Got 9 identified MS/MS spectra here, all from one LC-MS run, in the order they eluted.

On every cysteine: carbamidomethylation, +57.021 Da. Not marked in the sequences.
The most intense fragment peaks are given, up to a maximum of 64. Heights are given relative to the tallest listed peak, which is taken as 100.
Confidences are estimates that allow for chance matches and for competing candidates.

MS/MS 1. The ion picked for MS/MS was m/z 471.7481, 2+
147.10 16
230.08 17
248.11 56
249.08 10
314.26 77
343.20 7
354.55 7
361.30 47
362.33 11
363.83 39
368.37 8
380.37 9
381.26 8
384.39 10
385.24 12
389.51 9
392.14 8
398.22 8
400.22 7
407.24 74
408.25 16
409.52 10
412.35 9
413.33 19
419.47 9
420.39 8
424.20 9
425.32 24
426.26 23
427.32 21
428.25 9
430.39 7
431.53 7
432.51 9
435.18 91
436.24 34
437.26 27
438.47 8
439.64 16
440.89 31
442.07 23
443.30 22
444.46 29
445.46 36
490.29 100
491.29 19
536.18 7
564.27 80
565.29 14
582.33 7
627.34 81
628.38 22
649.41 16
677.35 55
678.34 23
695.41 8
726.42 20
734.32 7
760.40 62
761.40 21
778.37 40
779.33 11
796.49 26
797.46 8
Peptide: ESVHEITK [near certain, 99%]
Elemental formula: C40H67N11O15
Theoretical neutral mass: 941.4818 Da
Explained intensity: 62%
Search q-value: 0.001
Measured neutral mass: 941.482 Da
Order taken from the database: none
Assignments: 147.10 is y1, 248.11 is y2, 361.30 is y3, 490.29 is y4, 627.34 is y5, 314.26 is y5++, 726.42 is y6, 363.83 is y6++, 407.24 is y7++, 582.33 is b5, 695.41 is b6, 230.08 is y2-H2O, 343.20 is y3-H2O, 435.18 is b4-H2O, 564.27 is b5-H2O, 677.35 is b6-H2O, 778.37 is b7-H2O, 796.49 is b7 or y7-NH3, 362.33 is y3 isotope, 436.24 is b4-H2O isotope, 491.29 is y4 isotope, 565.29 is b5-H2O isotope, 628.38 is y5 isotope, 678.34 is b6-H2O isotope, 779.33 is b7-H2O isotope

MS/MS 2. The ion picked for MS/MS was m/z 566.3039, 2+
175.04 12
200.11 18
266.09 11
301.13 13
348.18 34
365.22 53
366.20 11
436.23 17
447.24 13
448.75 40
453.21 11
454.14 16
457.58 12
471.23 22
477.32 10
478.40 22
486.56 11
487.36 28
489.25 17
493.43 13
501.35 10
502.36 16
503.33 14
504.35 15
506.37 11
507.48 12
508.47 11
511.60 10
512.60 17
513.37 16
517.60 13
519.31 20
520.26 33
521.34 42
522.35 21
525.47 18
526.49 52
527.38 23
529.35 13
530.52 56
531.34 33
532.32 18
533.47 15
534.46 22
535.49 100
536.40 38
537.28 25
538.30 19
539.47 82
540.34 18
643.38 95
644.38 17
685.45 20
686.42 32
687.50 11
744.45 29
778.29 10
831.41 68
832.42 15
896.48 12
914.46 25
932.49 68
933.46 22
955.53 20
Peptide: AQTSTPVVNSK [near certain, 99%]
Elemental formula: C47H82N14O18
Theoretical neutral mass: 1130.5932 Da
Explained intensity: 29%
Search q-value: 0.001
Measured neutral mass: 1130.593 Da
Order taken from the database: A1-Q2, P6-V7, N9-K11
Assignments: 348.18 is y3, 447.24 is y4, 643.38 is y6, 744.45 is y7, 831.41 is y8, 932.49 is y9, 200.11 is b2, 301.13 is b3, 489.25 is b5, 685.45 is b7, 914.46 is y9-H2O, 471.23 is b5-H2O, 644.38 is y6 isotope, 832.42 is y8 isotope, 933.46 is y9 isotope

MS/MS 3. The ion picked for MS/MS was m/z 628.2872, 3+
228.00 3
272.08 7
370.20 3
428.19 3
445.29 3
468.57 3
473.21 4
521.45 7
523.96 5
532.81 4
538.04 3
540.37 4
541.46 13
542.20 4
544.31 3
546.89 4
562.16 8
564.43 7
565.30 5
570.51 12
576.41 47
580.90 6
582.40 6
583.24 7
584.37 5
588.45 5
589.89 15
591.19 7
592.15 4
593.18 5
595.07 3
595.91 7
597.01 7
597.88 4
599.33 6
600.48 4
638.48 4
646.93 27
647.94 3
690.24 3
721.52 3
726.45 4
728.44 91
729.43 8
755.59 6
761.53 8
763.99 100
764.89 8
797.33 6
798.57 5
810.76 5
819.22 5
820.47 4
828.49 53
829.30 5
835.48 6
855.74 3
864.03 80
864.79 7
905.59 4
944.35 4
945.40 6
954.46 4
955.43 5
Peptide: GVAEAYNNQDTHFFNR [near certain, 99%]
Elemental formula: C82H115N25O27
Theoretical neutral mass: 1881.8394 Da
Explained intensity: 61%
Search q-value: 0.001
Measured neutral mass: 1881.840 Da
Order taken from the database: G1-V2, N8-H12, F13-R16
Assignments: 583.24 is y4, 589.89 is y9++, 646.93 is y10++, 728.44 is y11++, 763.99 is y12++, 828.49 is y13++, 864.03 is y14++, 576.41 is y14+++, 228.00 is b3, 428.19 is b5, 591.19 is b6

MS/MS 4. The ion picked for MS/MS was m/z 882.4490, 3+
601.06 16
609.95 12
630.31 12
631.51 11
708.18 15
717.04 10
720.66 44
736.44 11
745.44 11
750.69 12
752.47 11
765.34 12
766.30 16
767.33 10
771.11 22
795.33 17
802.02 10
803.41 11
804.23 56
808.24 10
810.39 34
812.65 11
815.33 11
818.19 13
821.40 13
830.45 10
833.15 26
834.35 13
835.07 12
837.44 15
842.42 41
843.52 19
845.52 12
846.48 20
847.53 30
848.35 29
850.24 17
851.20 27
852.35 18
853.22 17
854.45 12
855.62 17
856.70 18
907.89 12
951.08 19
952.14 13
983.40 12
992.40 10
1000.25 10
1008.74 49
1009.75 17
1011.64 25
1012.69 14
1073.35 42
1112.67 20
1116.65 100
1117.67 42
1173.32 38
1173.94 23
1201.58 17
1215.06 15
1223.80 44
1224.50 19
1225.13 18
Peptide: AQTLSEDSATTTPMVTPSSVAPKPTK [very likely, 90%]
Elemental formula: C112H189N29O42S
Theoretical neutral mass: 2644.3266 Da
Explained intensity: 35%
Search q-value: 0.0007
Protein match: Uncharacterized protein (C4B63_19g27, A0A2V2VKH4)
Measured neutral mass: 2644.325 Da
Order taken from the database: A1-Q2, S8-T10, P13-V15, P17-K26
Assignments: 1011.64 is y10, 1112.67 is y11, 720.66 is y14++, 771.11 is y15++, 821.40 is y16++, 951.08 is y19++, 1008.74 is y20++, 1073.35 is y21++, 1116.65 is y22++, 1173.32 is y23++, 1223.80 is y24++, 630.31 is b6, 745.44 is b7, 818.19 is b16++, 1012.69 is y10 isotope

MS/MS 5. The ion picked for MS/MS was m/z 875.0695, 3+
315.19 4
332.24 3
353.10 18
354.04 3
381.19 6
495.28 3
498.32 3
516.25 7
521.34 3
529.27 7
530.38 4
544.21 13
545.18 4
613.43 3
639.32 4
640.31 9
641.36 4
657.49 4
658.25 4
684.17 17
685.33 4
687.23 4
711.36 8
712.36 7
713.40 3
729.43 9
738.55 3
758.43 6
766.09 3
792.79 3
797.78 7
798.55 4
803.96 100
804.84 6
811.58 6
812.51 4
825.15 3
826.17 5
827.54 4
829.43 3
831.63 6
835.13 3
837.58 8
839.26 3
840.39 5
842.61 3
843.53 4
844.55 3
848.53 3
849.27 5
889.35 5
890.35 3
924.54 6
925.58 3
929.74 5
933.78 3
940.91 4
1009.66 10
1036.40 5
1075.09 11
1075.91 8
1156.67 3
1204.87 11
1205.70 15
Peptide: ITPYMCSPCHVQLFMTQPQER [near certain, 99%]
Elemental formula: C113H175N31O33S4
Theoretical neutral mass: 2622.1851 Da
Explained intensity: 40%
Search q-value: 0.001
Measured neutral mass: 2622.187 Da
Order taken from the database: I1-T2, C6-L13, T16-Q17, P18-R21
Assignments: 529.27 is y4, 758.43 is y6, 889.35 is y7, 1036.40 is y8, 1009.66 is y16++, 1075.09 is y17++, 1156.67 is y18++, 1204.87 is y19++, 803.96 is y19+++, 640.31 is y5-NH3, 837.58 is y13++ or y20+++, 641.36 is y5-NH3 isotope, 890.35 is y7 isotope

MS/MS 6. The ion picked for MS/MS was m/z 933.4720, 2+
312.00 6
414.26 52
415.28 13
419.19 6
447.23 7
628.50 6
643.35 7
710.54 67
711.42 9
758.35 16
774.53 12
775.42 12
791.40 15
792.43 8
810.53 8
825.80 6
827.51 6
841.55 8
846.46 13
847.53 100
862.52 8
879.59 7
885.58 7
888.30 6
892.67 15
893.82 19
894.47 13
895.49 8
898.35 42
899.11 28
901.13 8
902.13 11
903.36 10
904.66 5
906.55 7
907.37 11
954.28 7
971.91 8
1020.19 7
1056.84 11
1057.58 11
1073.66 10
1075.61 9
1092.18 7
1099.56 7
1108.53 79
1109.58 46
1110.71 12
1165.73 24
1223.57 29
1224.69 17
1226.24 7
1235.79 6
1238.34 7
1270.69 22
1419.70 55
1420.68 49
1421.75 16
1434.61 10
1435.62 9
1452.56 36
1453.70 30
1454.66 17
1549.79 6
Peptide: SMVEPVDPGYYTIPLGK [near certain, 99%]
Elemental formula: C86H132N18O26S
Theoretical neutral mass: 1864.9281 Da
Explained intensity: 50%
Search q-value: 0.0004
Protein match: 3-methyl-2-oxobutanoate dehydrogenase (2-methylpropanoyl-transferring) (TCDM_03721, V5BIR9)
Measured neutral mass: 1864.929 Da
Order taken from the database: S1-E4, P5-V6, P8-Y10, T12-I13, L15-K17
Assignments: 414.26 is y4, 628.50 is y6, 791.40 is y7, 1108.53 is y10, 1223.57 is y11, 1419.70 is y13, 710.54 is y13++, 447.23 is b4, 643.35 is b6, 758.35 is b7, 1238.34 is b11, 1452.56 is b13, 1549.79 is b14, 1434.61 is b13-H2O, 419.19 is a4, 415.28 is y4 isotope, 792.43 is y7 isotope, 1109.58 is y10 isotope, 1224.69 is y11 isotope, 1420.68 is y13 isotope, 1435.62 is b13-H2O isotope, 1453.70 is b13 isotope

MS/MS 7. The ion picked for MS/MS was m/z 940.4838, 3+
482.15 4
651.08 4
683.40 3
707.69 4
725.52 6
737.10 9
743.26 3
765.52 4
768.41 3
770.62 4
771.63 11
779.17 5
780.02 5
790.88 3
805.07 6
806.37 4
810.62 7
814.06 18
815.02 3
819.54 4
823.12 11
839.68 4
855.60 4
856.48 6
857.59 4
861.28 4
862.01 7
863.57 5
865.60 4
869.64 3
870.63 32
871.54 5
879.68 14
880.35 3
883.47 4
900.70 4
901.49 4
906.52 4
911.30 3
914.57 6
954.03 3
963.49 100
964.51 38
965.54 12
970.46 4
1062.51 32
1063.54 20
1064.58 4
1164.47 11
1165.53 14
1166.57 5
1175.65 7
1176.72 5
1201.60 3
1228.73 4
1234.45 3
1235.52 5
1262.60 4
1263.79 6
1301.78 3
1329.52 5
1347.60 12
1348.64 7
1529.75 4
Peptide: LYTSDFDKTEFPLSIVPSDSVLFAK [very likely, 90%]
Elemental formula: C132H199N27O41
Theoretical neutral mass: 2818.4317 Da
Explained intensity: 58%
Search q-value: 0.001
Protein match: Uncharacterized protein (TCDM_05968, V5AXN2)
Measured neutral mass: 2818.430 Da
Order taken from the database: L1-K8, T9-E10, P12-L13, P17-F23, A24-K25
Assignments: 963.49 is y9, 1062.51 is y10, 1175.65 is y11, 1262.60 is y12, 737.10 is y14++, 810.62 is y15++, 970.46 is b8, 1347.60 is b11, 823.12 is b14++, 879.68 is b15++, 1301.78 is b23++, 814.06 is b14-H2O++, 870.63 is b15-H2O++, 964.51 is y9 isotope, 1063.54 is y10 isotope, 1176.72 is y11 isotope, 1348.64 is b11 isotope

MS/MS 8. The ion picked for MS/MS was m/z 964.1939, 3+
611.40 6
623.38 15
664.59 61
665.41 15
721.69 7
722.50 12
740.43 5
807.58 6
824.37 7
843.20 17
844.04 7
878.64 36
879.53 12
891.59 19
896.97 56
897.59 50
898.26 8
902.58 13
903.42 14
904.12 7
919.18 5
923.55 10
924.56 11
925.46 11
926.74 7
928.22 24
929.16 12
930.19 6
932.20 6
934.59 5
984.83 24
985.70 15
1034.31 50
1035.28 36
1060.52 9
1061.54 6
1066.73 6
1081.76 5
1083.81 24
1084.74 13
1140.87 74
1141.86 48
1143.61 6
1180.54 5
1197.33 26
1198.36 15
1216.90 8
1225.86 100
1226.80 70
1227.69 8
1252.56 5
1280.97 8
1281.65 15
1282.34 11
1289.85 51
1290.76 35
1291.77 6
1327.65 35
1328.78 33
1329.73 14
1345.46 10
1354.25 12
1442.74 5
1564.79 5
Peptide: LAQQGINVVLVALEDPGLHSTFAELQK [near certain, 99%]
Elemental formula: C130H212N34O40
Theoretical neutral mass: 2889.5600 Da
Explained intensity: 49%
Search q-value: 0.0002
Protein match: 3-ketoacyl-CoA reductase (TCDM_06071, V5BCN8)
Measured neutral mass: 2889.560 Da
Order taken from the database: A2-Q3, V9-L10, L13-E14, P16-L18, H19-K27
Assignments: 1060.52 is y9, 1327.65 is y12, 664.59 is y12++, 1442.74 is y13, 843.20 is y15++, 878.64 is y16++, 928.22 is y17++, 1034.31 is y19++, 1083.81 is y20++, 1140.87 is y21++, 1197.33 is y22++, 1225.86 is y23++, 1289.85 is y24++, 926.74 is y26+++, 611.40 is b6, 824.37 is b8, 919.18 is y17-H2O++, 1216.90 is y23-H2O++, 807.58 is b8-NH3, 923.55 is y8 or b9, 984.83 is b19++ or y18++, 1061.54 is y9 isotope, 1328.78 is y12 isotope

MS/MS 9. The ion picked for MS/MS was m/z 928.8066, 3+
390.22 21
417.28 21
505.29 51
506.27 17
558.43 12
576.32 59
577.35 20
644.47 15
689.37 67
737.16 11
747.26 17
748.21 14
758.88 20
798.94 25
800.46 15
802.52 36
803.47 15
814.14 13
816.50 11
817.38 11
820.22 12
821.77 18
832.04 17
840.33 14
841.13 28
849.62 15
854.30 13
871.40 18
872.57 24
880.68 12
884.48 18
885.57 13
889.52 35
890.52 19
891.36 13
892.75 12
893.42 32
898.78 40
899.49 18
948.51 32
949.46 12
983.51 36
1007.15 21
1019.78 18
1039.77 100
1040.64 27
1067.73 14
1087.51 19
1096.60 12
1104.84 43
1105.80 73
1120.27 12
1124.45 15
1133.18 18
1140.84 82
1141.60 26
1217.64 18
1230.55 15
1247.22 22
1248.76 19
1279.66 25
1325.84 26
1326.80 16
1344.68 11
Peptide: FQSSAILAAQEATESYVVSLLADTNR [very likely, 90%]
Elemental formula: C121H194N32O43
Theoretical neutral mass: 2783.3978 Da
Explained intensity: 51%
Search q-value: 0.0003
Protein match: Histone H3 (TCDM_14033, V5BEW0)
Measured neutral mass: 2783.398 Da
Order taken from the database: F1-L7, A8-Q10, T13-Y16, V18-S19, N25-R26
Assignments: 390.22 is y3, 505.29 is y4, 576.32 is y5, 689.37 is y6, 802.52 is y7, 1087.51 is y10, 820.22 is y15++, 884.48 is y16++, 1019.78 is y19++, 1217.64 is b12, 849.62 is b16++, 898.78 is b17++, 1104.84 is b21++, 1140.84 is b22++, 1248.76 is b24++, 800.46 is b8-H2O, 758.88 is b15-H2O++, 1039.77 is b20-H2O++, 872.57 is b9-NH3 or y8-NH3, 889.52 is y8 or b9, 948.51 is y17++ or b18++, 506.27 is y4 isotope, 577.35 is y5 isotope, 803.47 is y7 isotope

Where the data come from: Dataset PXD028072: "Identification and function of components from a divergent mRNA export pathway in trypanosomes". The sample was taken from Trypanosoma cruzi Dm28c. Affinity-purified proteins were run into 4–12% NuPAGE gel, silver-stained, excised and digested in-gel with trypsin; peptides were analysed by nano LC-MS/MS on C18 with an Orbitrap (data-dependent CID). The sample: strain: Dm28c; genotype: wild type. For digestion, trypsin was used. MS used: LTQ Orbitrap XL ETD. Fragments were measured at unit resolution, so match them within 0.5 m/z.